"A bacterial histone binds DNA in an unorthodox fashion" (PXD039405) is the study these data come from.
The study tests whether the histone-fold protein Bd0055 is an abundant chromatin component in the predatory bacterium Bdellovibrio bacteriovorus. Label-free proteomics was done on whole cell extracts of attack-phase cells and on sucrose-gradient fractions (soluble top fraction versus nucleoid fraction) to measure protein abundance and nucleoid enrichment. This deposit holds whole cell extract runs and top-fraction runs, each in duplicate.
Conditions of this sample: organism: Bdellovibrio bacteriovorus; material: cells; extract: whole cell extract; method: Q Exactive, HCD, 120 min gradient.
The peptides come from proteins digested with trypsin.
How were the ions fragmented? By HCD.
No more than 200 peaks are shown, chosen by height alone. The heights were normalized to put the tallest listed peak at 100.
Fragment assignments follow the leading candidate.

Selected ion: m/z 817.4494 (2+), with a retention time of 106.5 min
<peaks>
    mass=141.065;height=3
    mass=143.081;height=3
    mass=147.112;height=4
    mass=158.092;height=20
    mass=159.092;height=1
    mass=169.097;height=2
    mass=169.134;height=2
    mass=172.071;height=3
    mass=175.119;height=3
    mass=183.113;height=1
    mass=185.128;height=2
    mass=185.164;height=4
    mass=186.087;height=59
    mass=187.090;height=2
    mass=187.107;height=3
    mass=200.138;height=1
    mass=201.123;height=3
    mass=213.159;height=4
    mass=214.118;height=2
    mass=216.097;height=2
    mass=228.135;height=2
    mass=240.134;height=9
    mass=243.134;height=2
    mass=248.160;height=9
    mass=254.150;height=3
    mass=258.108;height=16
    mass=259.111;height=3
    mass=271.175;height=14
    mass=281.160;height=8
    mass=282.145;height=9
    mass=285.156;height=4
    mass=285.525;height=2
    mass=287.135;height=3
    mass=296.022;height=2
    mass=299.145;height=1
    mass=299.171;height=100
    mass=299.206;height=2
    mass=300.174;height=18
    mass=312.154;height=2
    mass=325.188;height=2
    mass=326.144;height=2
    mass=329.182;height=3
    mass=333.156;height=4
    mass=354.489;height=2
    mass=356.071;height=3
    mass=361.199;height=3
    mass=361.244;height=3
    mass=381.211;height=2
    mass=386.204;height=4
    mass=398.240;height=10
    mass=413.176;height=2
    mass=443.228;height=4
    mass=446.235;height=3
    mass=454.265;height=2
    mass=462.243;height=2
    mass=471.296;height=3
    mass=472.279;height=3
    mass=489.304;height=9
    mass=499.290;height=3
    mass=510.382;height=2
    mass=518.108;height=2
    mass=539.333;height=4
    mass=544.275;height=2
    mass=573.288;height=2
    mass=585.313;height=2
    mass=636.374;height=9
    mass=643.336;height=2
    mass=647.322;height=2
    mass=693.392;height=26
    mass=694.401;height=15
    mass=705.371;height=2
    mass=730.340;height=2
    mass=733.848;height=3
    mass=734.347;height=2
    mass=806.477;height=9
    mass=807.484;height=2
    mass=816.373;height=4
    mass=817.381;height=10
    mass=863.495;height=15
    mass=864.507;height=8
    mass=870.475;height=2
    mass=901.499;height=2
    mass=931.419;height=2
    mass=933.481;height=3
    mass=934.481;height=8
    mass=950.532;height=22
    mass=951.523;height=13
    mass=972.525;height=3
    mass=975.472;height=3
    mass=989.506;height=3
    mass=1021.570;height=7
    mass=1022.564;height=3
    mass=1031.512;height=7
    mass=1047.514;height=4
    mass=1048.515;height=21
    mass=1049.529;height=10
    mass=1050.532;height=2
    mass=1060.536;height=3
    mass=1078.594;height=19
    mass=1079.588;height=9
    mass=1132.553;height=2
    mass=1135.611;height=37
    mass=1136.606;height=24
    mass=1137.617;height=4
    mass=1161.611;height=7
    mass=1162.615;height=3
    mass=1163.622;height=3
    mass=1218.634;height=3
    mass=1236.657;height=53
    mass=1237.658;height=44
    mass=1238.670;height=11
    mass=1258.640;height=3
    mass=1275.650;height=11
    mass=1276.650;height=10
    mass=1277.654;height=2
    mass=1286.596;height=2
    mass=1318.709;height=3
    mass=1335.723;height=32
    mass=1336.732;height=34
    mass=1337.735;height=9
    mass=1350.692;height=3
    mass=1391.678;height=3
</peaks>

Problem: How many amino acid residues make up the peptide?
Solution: Length: 17 residues.

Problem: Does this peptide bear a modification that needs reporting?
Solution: No modification to report.

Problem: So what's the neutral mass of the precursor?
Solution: It comes to 1632.884 Da, via (m/z − 1.00728) × 2.

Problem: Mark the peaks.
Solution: 147.112 y1 | 158.092 a2 | 183.113 internal VT-H2O | 185.128 internal AI | 185.164 internal IV-CO | 186.087 b2 | 187.090 b2 M+1 | 201.123 internal VT | 213.159 internal IV | 216.097 internal TGG | 228.135 internal GIG | 248.160 y2 | 271.175 a3 | 281.160 b3-H2O | 282.145 b3-NH3 | 287.135 internal TGGA | 299.171 b3 | 300.174 b3 M+1 | 329.182 internal ASGI | 333.156 internal GFQ | 361.244 y3 | 381.211 b4-NH3 | 398.240 b4 | 471.296 y4-H2O | 472.279 y4-NH3 | 489.304 y4 | 499.290 b5 | 636.374 y5 | 693.392 y6 | 694.401 y6 M+1 | 806.477 y7 | 807.484 y7 M+1 | 863.495 y8 | 950.532 y9 | 1021.570 y10 | 1078.594 y11 | 1079.588 y11 M+1 | 1135.611 y12 | 1136.606 y12 M+1 | 1137.617 y12 M+2 | 1218.634 y13-H2O | 1236.657 y13 | 1237.658 y13 M+1 | 1238.670 y13 M+2 | 1318.709 y14-NH3 | 1335.723 y14 | 1336.732 y14 M+1 | 1337.735 y14 M+2

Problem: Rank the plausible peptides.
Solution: NAIVTGGASGIGFQITK (99%)
Probable co-eluting peptide: AADVNLNTQELTWR, 2+, precursor 815.91. Ions: 143.081 b2 | 175.119 y1 | 258.108 b3 | 361.199 y2 | 462.243 y3 | 933.481 y7 | 1047.514 y8